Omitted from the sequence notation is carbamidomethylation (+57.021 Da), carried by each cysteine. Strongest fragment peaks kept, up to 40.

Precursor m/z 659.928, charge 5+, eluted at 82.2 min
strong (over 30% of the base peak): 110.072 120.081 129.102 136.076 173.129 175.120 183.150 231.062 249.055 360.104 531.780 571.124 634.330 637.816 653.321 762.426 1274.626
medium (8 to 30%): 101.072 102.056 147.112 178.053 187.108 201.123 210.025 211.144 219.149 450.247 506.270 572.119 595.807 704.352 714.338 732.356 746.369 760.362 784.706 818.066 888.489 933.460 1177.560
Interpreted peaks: 175.120 y1, 506.270 y4, 634.330 y5, 762.426 y6, 450.247 y7++, 531.780 y8++, 1177.560 y9, 1274.626 y10, 637.816 y10++, 746.369 y18+++, 784.706 y19+++, 933.460 y23+++, 211.144 b2, 732.356 b7, 714.338 b7-H2O, 183.150 a2, 101.072 Q immonium, 102.056 E immonium, 110.072 H immonium, 120.081 F immonium, 136.076 Y immonium
Top hit: PLEGTSFIVDQANRPHCVPDYHKQYAPR [90%]
Matched intensity: 56% | Backbone bonds with an ion: 13 of 27 | Organism: Homo sapiens | Measured neutral mass: 3294.604 Da | Residues the ladder does not order: P1-L2, E3-T5, S6-F7, I8-V9, Q11-V18, Y25-P27

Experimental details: Sampled organism(s): Homo sapiens. Recorded for this sample: material: peripheral blood mononuclear cells; treatment: untreated control; extract: cytoplasmic proteins; method: LC-MS/MS, Q Exactive. The proteins were cleaved with trypsin. The technique used to fragment the peptides was HCD.